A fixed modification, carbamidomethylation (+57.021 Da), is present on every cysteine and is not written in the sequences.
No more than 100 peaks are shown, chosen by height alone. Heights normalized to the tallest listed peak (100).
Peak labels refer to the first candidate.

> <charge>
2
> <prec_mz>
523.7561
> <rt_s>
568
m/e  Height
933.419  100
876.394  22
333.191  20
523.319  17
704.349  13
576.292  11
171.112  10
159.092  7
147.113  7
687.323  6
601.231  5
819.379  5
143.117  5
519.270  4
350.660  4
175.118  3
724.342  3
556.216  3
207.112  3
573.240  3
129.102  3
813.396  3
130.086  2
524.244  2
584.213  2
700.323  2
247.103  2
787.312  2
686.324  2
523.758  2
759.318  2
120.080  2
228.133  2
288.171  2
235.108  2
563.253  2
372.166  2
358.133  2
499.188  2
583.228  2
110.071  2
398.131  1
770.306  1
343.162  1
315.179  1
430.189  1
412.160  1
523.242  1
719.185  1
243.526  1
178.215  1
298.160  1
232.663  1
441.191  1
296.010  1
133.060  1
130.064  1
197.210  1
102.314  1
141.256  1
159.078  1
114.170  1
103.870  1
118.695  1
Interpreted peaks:
129.102	y1-H2O
130.086	y1-NH3
143.117	a2
147.113	y1
159.092	imm W
171.112	b2
228.133	b3
315.179	y2-H2O
333.191	y2
343.162	b4
358.133	int(GGDQ)
372.166	int(QGW)
430.189	y7-NH3^2
519.270	y3
523.758	precursor^2
576.292	y4
687.323	y5-NH3
704.349	y5
819.379	y6
876.394	y7
933.419	y8
Ranked matches:
- IGGDQGWWK (99%)
Elemental formula: C49H67N13O13
Theoretical neutral mass: 1045.4981 Da
Precursor error: -0.5 ppm
Bond coverage: 8 of 8
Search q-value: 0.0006

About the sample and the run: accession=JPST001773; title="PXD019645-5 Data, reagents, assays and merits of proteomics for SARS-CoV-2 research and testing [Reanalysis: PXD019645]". Protease: trypsin. Spectrometer: Orbitrap Fusion Lumos.